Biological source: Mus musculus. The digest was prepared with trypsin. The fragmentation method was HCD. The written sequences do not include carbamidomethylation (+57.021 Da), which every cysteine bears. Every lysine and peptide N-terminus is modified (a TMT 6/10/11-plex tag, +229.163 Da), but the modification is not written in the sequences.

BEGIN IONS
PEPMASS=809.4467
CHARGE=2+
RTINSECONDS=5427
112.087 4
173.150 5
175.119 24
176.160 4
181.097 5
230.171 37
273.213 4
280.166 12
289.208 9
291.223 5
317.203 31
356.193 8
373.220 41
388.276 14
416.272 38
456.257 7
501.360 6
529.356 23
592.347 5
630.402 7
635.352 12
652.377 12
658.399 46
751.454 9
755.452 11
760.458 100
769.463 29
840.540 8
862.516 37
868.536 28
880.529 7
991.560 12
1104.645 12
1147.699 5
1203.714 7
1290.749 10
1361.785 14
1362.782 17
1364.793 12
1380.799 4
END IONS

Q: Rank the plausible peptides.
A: SVIEPLPVT(ph)PTR
ID confidence: almost certain, 99%
Runners-up: nothing close

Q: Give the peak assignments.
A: 112.087 immonium R-NH3 | 175.119 y1 | 230.171 whole tag | 289.208 a1 | 317.203 b1 | 356.193 y3-NH3 | 373.220 y3 | 388.276 a2 | 416.272 b2 | 456.257 y4-H3PO4 | 501.360 a3 | 529.356 b3 | 630.402 a4 | 652.377 y6-H3PO4 | 658.399 b4 | 755.452 b5 | 760.458 precursor-H3PO4^2 | 840.540 a6 | 862.516 y8-H3PO4 | 868.536 b6 | 991.560 y9-H3PO4 | 1104.645 y10-H3PO4 | 1147.699 b9-H3PO4 | 1203.714 y11-H3PO4